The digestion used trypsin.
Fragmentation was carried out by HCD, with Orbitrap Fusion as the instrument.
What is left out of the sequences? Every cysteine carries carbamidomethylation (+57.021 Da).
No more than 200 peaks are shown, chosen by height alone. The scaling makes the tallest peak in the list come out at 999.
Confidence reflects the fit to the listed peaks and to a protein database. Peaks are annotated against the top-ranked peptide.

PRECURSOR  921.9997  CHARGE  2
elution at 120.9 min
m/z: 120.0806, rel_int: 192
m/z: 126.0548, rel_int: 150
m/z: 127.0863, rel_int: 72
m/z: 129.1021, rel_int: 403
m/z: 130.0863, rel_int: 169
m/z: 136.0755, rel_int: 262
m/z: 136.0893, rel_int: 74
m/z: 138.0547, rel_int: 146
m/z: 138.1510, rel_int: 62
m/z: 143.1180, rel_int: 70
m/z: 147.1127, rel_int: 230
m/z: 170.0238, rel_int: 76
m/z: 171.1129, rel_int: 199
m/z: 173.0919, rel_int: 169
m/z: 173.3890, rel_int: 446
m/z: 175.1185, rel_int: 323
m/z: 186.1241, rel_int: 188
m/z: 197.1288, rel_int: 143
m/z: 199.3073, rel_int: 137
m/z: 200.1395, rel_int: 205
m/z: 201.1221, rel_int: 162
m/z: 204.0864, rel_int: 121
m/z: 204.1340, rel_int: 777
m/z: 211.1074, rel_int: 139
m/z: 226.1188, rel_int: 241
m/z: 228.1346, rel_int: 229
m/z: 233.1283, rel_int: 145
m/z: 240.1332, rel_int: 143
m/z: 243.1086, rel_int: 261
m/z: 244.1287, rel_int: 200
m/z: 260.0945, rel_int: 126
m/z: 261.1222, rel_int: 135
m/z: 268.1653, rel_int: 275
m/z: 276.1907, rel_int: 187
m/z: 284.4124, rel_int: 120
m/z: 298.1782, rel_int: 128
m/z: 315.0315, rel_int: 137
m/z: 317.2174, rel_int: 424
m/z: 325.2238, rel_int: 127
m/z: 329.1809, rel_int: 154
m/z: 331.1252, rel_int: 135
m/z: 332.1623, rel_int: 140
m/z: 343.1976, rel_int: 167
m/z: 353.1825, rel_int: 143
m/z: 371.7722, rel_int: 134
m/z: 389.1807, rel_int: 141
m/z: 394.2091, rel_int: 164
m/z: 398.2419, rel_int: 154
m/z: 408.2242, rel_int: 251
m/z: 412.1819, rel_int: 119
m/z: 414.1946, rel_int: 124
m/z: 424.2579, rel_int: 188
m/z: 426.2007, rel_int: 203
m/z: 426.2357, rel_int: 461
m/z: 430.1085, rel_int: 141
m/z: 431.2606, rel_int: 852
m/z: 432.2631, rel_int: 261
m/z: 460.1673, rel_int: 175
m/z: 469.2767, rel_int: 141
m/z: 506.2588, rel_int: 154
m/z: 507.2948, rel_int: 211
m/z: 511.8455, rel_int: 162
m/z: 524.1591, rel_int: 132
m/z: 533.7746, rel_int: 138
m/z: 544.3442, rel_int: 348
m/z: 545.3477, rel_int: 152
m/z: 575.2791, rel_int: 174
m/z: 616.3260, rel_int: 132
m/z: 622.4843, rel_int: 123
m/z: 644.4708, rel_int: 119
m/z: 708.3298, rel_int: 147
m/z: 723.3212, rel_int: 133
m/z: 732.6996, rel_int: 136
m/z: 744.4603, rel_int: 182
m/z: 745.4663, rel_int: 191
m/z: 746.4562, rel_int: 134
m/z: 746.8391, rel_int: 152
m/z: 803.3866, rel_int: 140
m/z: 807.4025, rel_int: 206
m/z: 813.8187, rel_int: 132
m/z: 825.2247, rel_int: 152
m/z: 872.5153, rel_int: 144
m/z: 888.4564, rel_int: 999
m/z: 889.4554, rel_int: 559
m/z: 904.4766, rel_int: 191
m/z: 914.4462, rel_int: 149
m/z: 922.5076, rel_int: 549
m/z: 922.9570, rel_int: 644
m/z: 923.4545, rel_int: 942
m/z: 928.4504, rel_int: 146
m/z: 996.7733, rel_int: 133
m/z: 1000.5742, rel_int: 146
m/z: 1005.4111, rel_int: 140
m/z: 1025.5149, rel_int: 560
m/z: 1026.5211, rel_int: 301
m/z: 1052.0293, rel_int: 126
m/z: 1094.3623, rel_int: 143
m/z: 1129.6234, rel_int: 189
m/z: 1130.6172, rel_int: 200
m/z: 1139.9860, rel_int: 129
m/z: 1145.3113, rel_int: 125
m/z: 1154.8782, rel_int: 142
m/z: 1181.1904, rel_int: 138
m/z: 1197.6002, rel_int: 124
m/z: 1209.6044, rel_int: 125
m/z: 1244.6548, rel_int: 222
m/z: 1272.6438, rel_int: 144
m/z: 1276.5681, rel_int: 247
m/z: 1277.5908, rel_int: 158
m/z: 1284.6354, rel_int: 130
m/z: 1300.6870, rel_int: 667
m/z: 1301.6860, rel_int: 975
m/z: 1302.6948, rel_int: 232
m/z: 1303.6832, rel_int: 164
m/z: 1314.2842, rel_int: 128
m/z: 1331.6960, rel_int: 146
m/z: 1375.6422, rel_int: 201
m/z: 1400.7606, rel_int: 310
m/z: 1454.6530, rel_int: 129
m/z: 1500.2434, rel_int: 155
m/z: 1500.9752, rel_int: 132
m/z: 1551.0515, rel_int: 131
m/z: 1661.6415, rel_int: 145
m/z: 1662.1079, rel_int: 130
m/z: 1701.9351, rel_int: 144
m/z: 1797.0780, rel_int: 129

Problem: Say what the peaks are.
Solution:
147.1127: y(1)
204.1340: y(2)
317.2174: y(3)
431.2606: y(4)
544.3442: y(5)
744.4603: y(7)
872.5153: y(8)
1000.5742: y(9)
1129.6234: y(10)
1300.6870: y(12)
173.0919: b(2)
343.1976: b(4)
129.1021: y(1)-H2O
130.0863: y(1)-NH3
186.1241: y(2)-H2O
268.1653: b(3)-H2O
426.2357: b(5)-H2O
329.1809: int QSL
398.2419: int INLG
432.2631: y(4) iso1
545.3477: y(5) iso1
1130.6172: y(10) iso1
1301.6860: y(12) iso1
1302.6948: y(12) iso2

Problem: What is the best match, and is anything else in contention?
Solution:
* ATIGTVGNEQQSLINLGK	confident